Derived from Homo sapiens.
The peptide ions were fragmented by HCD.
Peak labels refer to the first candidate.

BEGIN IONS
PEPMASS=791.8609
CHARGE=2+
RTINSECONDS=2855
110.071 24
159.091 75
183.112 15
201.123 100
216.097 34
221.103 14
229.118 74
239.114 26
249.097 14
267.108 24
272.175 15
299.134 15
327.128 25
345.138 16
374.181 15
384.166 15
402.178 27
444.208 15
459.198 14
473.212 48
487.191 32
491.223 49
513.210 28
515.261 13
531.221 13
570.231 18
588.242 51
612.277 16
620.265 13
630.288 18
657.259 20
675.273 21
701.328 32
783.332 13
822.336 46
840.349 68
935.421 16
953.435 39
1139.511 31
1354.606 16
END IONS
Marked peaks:
- y4, 491.223
- y5 +E, 620.265
- y6 +Y, 783.332
- y7 +G, 840.349
- y8 +I, 953.435
- y9 +W, 1139.511
- y12 +SGA, 1354.606
- b2 +VE, 229.118
- b5 +SGA, 444.208
- b6 +W, 630.288
- y4-H2O, 473.212
- y7-H2O, 822.336
- y8-H2O, 935.421
- b6-H2O, 612.277
- a2, 201.123
- int. SGA, 216.097
- int. HT-H2O, 221.103
- int. HT, 239.114
- int. EH-H2O, 249.097
- int. EH, 267.108
- int. ESGA, 345.138
- int. SGAW, 402.178
- int. GYEH, 487.191
- int. YEHT, 531.221
- imm(H), 110.071
- imm(W), 159.091
Proposed sequence: VESGAWIGYEHTSF
Estimated confidence: confident
Chemical formula: C73H99N17O23
Backbone bonds with an ion: 7 of 13
Protein match: Beta-crystallin A3 (CRYBA1, P05813)
Protein positions: 68-81
Precursor neutral mass: 1581.707 Da
Residues whose order the peaks leave open: V1-E2, S3-A5, H11-F14